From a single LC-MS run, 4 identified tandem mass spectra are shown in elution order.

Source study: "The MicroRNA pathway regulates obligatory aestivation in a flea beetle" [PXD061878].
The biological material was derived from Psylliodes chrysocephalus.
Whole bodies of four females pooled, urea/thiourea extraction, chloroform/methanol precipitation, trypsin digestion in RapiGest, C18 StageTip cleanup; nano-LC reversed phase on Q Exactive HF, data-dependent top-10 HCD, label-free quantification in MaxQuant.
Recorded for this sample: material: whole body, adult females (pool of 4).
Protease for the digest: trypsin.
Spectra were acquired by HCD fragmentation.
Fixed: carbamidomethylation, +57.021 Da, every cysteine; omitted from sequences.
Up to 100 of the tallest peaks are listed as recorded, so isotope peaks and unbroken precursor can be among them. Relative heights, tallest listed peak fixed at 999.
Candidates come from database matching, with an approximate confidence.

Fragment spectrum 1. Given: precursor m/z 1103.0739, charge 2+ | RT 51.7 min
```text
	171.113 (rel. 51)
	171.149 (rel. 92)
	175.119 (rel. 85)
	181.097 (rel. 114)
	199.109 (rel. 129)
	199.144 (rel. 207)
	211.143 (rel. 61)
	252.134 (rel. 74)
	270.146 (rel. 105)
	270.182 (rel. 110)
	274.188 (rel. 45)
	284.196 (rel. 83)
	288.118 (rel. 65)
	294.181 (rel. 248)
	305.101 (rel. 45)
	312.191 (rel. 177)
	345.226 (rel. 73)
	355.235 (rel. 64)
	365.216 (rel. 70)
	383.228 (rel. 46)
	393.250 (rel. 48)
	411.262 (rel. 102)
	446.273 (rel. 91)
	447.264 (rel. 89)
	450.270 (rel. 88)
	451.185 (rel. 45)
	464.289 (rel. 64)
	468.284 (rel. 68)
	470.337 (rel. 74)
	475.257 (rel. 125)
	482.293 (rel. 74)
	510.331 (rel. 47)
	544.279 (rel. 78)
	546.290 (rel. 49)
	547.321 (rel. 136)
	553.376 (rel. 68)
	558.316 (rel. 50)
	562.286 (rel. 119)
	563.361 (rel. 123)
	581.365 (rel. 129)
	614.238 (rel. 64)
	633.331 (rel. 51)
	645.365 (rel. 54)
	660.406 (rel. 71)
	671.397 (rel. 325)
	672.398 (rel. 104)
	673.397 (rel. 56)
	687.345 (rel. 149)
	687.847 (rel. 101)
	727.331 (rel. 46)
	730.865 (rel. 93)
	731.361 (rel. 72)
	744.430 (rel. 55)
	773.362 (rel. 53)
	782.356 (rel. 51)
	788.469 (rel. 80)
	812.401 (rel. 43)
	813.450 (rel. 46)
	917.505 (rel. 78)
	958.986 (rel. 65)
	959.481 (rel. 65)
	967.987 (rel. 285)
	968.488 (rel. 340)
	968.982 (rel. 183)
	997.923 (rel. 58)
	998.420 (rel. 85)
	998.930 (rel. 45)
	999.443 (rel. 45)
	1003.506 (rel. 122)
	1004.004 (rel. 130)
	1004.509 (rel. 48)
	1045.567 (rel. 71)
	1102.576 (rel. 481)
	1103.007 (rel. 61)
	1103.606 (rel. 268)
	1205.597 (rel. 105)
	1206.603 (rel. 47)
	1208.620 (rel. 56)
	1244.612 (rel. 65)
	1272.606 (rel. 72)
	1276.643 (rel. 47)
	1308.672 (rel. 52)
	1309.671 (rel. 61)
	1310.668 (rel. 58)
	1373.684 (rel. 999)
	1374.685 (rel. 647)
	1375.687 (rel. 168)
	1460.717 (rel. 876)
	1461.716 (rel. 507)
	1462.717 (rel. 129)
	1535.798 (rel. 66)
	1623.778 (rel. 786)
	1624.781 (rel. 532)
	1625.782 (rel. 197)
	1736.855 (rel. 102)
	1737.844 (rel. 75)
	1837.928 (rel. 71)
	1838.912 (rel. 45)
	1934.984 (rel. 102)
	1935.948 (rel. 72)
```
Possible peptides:
1) VVAPTIYSPACQEQLTTAVR picked at isotope +1	99%
Elemental formula: C96H158N26O31S
Calculated mass: 2203.1307 Da
Share of listed intensity explained: 77%
Backbone bonds with an ion: 18 of 19
Source protein: Talin-2 (PSYICH_LOCUS14856, A0A9P0D632)
Peak labels:
- int(VA), 171.113
- a2, 171.149
- y1, 175.119
- int(PT-H2O), 181.097
- int(PT), 199.109
- b2, 199.144
- int(APT-H2O), 252.134
- int(APT), 270.146
- b3, 270.182
- y2, 274.188
- int(PTI-H2O), 294.181
- int(PTI), 312.191
- y3, 345.226
- int(APTI), 383.228
- y4, 446.273
- b5-H2O, 450.270
- b5, 468.284
- int(PTIY), 475.257
- y5, 547.321
- int(PTIYS), 562.286
- b6-H2O, 563.361
- b6, 581.365
- y6, 660.406
- y12(2+), 687.345
- y12(2+) M+1, 687.847
- y13(2+), 730.865
- y13(2+) M+1, 731.361
- b7, 744.430
- y7, 788.469
- y14(2+), 812.401
- b8-H2O, 813.450
- y8, 917.505
- y17-H2O(2+), 958.986
- y17-H2O(2+) M+1, 959.481
- y17(2+), 967.987
- y17(2+) M+1, 968.488
- y17(2+) M+2, 968.982
- y18(2+), 1003.506
- y18(2+) M+1, 1004.004
- y18(2+) M+2, 1004.509
- y9, 1045.567
- precursor(2+), 1102.576
- y10, 1205.597
- y10 M+1, 1206.603
- y11, 1276.643
- y12, 1373.684
- y12 M+1, 1374.685
- y12 M+2, 1375.687
- y13, 1460.717
- y13 M+1, 1461.716
- y13 M+2, 1462.717
- y14, 1623.778
- y14 M+1, 1624.781
- y14 M+2, 1625.782
- y15, 1736.855
- y15 M+1, 1737.844
- y16, 1837.928
- y17, 1934.984

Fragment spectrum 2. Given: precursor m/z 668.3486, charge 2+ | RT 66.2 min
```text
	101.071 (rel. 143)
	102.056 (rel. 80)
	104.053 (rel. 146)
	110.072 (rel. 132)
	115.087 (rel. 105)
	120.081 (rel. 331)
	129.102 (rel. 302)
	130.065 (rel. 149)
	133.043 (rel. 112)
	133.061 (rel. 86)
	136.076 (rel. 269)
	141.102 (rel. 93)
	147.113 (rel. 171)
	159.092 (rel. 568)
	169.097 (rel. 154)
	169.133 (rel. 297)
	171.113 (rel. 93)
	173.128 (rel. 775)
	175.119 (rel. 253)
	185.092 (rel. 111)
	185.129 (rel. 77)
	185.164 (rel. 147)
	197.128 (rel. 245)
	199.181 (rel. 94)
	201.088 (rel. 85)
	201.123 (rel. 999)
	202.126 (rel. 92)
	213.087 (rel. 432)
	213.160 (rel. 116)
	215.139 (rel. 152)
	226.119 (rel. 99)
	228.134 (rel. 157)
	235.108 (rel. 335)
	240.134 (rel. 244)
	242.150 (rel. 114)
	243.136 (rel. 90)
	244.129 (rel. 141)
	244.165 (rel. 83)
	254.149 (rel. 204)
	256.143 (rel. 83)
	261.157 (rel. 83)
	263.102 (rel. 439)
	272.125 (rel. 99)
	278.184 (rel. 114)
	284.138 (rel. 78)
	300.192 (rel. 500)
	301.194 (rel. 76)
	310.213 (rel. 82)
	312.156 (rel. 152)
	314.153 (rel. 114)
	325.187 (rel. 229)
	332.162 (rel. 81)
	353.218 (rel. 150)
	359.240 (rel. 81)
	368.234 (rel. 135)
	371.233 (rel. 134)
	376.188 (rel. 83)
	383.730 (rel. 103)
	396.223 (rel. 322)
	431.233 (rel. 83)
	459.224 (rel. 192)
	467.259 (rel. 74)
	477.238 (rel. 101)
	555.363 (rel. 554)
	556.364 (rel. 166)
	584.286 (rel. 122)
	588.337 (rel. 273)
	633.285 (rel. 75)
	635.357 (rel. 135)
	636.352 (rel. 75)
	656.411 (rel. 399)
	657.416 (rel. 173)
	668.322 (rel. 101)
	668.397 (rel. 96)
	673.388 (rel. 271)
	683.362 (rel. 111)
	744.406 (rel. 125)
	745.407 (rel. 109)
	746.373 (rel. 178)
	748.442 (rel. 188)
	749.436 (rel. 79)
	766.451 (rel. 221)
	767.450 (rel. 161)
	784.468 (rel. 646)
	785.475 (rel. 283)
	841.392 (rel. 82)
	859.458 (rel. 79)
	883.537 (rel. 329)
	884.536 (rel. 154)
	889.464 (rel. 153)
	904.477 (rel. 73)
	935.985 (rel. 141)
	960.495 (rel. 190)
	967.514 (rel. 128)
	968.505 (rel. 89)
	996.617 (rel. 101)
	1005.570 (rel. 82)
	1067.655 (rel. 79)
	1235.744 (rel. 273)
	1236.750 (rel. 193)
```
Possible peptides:
1) DFITILEENKN	90%
Elemental formula: C59H94N14O21
Calculated mass: 1334.6718 Da
Share of listed intensity explained: 13%
Backbone bonds with an ion: 7 of 10
Source protein: Uncharacterized protein (PSYICH_LOCUS2493, A0A9P0CHA6)
Peak labels:
- Imm-E, 102.056
- Imm-F, 120.081
- y1, 133.061
- a2, 235.108
- y2-NH3, 244.129
- y2, 261.157
- b2, 263.102
- b3, 376.188
- b4-H2O, 459.224
- b4, 477.238
- y5, 633.285
- y6, 746.373
- y7, 859.458
- y8, 960.495

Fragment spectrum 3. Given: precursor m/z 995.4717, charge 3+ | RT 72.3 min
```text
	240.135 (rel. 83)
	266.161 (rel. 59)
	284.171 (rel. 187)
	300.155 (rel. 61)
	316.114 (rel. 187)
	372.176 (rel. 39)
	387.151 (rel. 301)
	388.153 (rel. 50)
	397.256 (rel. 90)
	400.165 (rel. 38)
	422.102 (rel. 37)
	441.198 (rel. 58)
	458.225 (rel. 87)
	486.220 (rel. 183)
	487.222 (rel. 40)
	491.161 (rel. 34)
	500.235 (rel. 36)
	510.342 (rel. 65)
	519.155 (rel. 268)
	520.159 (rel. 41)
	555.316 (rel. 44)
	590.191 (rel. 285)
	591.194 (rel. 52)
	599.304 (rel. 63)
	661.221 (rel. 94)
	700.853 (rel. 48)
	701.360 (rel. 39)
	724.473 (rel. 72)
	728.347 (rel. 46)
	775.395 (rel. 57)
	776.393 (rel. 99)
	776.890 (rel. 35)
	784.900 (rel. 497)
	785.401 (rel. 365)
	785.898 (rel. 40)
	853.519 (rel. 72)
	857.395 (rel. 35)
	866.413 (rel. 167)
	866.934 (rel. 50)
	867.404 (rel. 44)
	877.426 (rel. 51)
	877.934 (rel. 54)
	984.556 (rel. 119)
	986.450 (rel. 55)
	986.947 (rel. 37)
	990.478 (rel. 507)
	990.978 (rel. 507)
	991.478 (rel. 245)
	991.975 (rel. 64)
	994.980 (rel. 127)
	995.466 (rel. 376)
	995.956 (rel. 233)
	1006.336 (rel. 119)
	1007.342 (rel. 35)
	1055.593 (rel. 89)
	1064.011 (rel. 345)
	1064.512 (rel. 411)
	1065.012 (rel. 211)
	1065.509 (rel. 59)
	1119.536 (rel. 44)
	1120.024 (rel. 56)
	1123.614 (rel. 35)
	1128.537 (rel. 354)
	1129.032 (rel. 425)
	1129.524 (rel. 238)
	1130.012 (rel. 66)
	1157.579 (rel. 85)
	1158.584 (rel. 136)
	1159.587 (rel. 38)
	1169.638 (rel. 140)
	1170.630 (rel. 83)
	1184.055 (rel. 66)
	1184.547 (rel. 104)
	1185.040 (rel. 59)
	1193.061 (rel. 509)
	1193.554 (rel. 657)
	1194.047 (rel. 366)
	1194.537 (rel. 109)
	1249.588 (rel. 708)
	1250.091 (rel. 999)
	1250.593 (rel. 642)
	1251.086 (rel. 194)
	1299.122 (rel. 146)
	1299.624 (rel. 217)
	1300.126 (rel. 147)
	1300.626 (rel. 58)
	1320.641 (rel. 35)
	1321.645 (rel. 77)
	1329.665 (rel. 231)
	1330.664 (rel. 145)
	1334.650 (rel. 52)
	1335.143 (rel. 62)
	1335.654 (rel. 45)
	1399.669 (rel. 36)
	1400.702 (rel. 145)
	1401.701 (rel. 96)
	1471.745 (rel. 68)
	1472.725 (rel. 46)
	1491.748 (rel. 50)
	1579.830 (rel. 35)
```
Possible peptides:
1) GEEAVLEEFPEATIFRPSDVYGQEDR picked at isotope +1	90%
Elemental formula: C131H195N33O47
Calculated mass: 2982.3883 Da
Share of listed intensity explained: 61%
Backbone bonds with an ion: 8 of 25
Source protein: NADH dehydrogenase [ubiquinone] 1 alpha subcomplex subunit 9, mitochondrial (PSYICH_LOCUS11014, A0A9P0GI26)
Peak labels:
- int(EAV), 300.155
- b3, 316.114
- int(LEE), 372.176
- b4, 387.151
- b4 M+1, 388.153
- a5, 458.225
- b5, 486.220
- b5 M+1, 487.222
- b6, 599.304
- b7, 728.347
- b8, 857.395
- y15(2+), 877.426
- y15(2+) M+1, 877.934
- b9-H2O, 986.450
- y17(2+), 990.478
- y17(2+) M+1, 990.978
- y17(2+) M+2, 991.478
- y17(2+) M+3, 991.975
- y18(2+), 1064.011
- y18(2+) M+1, 1064.512
- y18(2+) M+2, 1065.012
- y18(2+) M+3, 1065.509
- y19-H2O(2+), 1119.536
- y19-NH3(2+), 1120.024
- y19(2+), 1128.537
- y19(2+) M+1, 1129.032
- y20-H2O(2+), 1184.055
- y20-H2O(2+) M+1, 1184.547
- y20-H2O(2+) M+2, 1185.040
- y20(2+), 1193.061
- y20(2+) M+1, 1193.554
- y20(2+) M+2, 1194.047
- y21(2+), 1249.588
- y21(2+) M+1, 1250.091
- y21(2+) M+2, 1250.593
- y21(2+) M+3, 1251.086
- y22(2+), 1299.122
- y22(2+) M+1, 1299.624
- y22(2+) M+2, 1300.126
- y22(2+) M+3, 1300.626
- y23(2+), 1334.650
- y23(2+) M+1, 1335.143
- y23(2+) M+2, 1335.654

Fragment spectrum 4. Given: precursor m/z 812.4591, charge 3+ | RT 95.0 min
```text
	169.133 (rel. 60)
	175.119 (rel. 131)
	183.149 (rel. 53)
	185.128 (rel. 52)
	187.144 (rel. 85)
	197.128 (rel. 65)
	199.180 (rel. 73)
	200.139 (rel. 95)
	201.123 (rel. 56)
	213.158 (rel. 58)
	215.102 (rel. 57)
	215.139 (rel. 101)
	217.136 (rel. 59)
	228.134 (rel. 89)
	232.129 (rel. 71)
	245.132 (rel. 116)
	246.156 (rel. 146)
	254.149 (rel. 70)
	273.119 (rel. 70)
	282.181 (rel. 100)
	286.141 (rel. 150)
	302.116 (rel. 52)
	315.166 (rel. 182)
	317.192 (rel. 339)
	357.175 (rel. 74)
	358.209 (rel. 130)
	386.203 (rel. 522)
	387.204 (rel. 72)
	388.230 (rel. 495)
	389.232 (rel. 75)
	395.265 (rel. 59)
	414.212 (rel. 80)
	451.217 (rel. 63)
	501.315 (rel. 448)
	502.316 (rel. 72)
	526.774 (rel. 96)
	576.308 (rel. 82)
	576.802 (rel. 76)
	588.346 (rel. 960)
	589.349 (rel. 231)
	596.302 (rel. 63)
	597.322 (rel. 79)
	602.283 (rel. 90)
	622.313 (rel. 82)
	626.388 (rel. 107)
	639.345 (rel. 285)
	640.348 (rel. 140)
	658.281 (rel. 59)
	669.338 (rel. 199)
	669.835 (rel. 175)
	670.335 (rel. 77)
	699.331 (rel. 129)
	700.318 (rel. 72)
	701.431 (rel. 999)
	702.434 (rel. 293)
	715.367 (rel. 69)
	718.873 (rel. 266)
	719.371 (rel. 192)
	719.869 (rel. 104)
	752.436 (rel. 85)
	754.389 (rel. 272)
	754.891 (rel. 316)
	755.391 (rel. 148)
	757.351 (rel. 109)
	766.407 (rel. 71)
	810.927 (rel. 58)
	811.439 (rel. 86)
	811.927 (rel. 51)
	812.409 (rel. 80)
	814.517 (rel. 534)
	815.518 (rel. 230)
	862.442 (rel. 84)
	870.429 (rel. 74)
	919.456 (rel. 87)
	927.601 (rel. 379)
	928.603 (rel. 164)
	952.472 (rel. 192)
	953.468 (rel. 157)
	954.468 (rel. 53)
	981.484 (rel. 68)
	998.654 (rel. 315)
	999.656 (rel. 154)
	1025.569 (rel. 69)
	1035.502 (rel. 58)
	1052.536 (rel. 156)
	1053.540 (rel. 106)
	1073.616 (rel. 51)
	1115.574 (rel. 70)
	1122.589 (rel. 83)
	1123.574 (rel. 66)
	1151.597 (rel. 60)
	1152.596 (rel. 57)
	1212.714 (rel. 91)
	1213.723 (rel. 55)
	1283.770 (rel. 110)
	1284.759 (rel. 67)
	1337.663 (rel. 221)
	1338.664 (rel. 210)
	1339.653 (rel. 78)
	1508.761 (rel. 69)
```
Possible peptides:
1) LSNAPGVLNDAVADVALLLSLAAAR picked at isotope +1	99%
Elemental formula: C107H184N30O34
Calculated mass: 2433.3591 Da
Share of listed intensity explained: 61%
Backbone bonds with an ion: 18 of 24
Source protein: Glyoxylate reductase/hydroxypyruvate reductase (PSYICH_LOCUS36, A0A9P0CG54)
Peak labels:
- y1, 175.119
- int(AL), 185.128
- int(LN-CO), 200.139
- b2, 201.123
- int(VL), 213.158
- int(DV), 215.102
- int(LN), 228.134
- y2, 246.156
- int(PGV), 254.149
- int(SNA), 273.119
- int(DAV), 286.141
- b3, 315.166
- y3, 317.192
- int(DAVA), 357.175
- a4, 358.209
- b4, 386.203
- b4 M+1, 387.204
- y4, 388.230
- y4 M+1, 389.232
- y5, 501.315
- y5 M+1, 502.316
- y6, 588.346
- y6 M+1, 589.349
- int(PGVLND), 596.302
- b7-NH3, 622.313
- b7, 639.345
- b7 M+1, 640.348
- y7, 701.431
- y7 M+1, 702.434
- b8, 752.436
- y8, 814.517
- y8 M+1, 815.518
- y9, 927.601
- y9 M+1, 928.603
- b11-NH3, 1035.502
- b11, 1052.536
- b11 M+1, 1053.540
- b12, 1151.597
- b12 M+1, 1152.596
- y12, 1212.714
- y12 M+1, 1213.723
- y13, 1283.770
- b14, 1337.663
- b14 M+1, 1338.664